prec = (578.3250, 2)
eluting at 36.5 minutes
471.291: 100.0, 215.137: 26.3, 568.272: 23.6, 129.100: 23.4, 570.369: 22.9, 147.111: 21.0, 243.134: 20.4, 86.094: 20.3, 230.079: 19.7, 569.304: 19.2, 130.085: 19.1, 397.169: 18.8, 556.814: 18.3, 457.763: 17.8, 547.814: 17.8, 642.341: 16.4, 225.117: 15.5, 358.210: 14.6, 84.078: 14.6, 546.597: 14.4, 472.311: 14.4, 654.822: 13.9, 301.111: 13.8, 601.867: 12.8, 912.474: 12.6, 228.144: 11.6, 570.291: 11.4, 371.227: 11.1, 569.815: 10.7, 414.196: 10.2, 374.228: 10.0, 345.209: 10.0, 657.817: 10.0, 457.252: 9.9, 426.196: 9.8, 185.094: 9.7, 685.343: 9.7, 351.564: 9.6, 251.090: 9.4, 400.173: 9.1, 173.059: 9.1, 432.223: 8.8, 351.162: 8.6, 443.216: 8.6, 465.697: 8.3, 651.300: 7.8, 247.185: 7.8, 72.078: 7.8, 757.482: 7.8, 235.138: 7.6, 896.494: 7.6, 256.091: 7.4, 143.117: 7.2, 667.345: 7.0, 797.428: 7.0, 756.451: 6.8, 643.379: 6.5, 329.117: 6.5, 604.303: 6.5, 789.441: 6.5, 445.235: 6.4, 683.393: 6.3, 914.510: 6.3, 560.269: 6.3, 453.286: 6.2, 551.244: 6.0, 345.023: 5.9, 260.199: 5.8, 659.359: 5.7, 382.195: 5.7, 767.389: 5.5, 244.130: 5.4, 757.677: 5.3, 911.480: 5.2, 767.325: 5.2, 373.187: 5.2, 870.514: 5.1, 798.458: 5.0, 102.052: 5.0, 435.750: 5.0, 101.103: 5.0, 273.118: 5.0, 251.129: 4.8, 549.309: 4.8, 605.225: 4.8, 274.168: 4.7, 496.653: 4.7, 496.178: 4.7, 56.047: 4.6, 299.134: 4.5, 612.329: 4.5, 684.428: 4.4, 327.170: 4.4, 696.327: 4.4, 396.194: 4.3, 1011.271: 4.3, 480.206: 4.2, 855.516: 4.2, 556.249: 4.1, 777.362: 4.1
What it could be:
#1 GDGAVLVVSPNK (0.99)
Error: +5.1 ppm
Share of listed intensity explained: 22%
Observed mass: 1154.635 Da
Order taken from the database: G1-D2, P10-N11
Fragment annotation: 129.10 y1-H2O, 147.11 y1, 86.09 L/I immonium, 230.08 b3, 569.30 precursor-H2O^2+, 130.09 y1-NH3, 358.21 y3, 301.11 b4, 569.82 precursor-NH3^2+, 400.17 b5, 173.06 b2, 72.08 V immonium, 756.45 y7, 643.38 y6, 445.24 y4, 244.13 y2-NH3, 273.12 a4, 612.33 b7, 855.52 y8

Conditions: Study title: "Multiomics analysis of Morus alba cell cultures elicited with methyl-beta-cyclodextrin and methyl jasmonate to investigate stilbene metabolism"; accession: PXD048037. Biological source: Morus alba. Recorded for this sample: material: suspension culture cells; extract: total protein, phenol extraction, tryptic digest. Proteins were subjected to digestion with trypsin. Acquired on 6550 iFunnel Q-TOF LC/MS with CID.